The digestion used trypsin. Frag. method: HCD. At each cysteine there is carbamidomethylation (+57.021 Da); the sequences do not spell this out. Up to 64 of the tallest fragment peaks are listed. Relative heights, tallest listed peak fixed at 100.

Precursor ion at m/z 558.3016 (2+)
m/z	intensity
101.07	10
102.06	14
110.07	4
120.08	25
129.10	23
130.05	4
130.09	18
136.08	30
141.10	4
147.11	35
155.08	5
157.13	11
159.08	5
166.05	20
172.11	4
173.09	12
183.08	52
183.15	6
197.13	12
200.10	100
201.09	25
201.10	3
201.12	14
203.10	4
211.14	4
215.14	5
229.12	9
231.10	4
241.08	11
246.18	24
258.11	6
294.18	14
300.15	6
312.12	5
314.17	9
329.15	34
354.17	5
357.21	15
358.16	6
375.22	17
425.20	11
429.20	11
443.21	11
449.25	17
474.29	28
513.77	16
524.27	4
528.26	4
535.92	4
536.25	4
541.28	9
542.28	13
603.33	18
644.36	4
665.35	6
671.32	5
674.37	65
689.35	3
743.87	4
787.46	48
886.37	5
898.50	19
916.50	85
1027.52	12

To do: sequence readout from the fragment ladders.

Given a precursor m/z of 558.3016 and a charge of 2+, the neutral mass equals 1114.589 Da.

Here is the y series, read from the C-terminus and starting from water plus a proton (19.018):
y1 147.11: +128.09 = K
y2 246.18: +99.07 = V
y3 375.22: +129.04 = E
y4 474.29: +99.07 = V
y5 603.33: +129.04 = E
y6 674.37: +71.04 = A
y7 787.46: +113.09 = L/I
y8 916.50: +129.04 = perhaps E
Final y -> MH+: 199.10 = a gap that may be A + Q (this step gives no order)

b series | from N-terminus | start H+ (1.007):
b2 200.10: +199.09 = a gap that may be A + Q (this step gives no order)
b3 329.15: +129.05 = perhaps E

These singly charged ions give only part of the sequence: [199.09][129.05]LAEVEVK. Read L as L or I.

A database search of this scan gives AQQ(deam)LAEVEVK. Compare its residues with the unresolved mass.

Gap 199.09 -> AQ (199.096)
Gap 129.05 -> Q(deam) (129.043)
The peptide's calculated mass is 1114.587 Da.

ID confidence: 99%
Ions assigned: 147.11 y1; 246.18 y2; 375.22 y3; 474.29 y4; 603.33 y5; 674.37 y6; 787.46 y7; 916.50 y8; 200.10 b2; 329.15 b3; 129.10 y1-H2O; 130.09 y1-NH3; 357.21 y3-H2O; 898.50 y8-H2O; 513.77 y9-H2O²⁺; 183.08 b2-NH3; 312.12 b3-NH3; 425.20 b4-NH3; 172.11 a2; 173.09 internal AE-CO; 201.09 internal AE; 201.12 internal EV-CO; 229.12 internal EV; 258.11 internal QQ(deam); 300.15 internal AEV; 314.17 internal Q(deam)LA; 358.16 internal EVE; 429.20 internal AEVE; 443.21 internal Q(deam)LAE; 101.07 imm. Q; 102.06 imm. E; 201.10 b2+i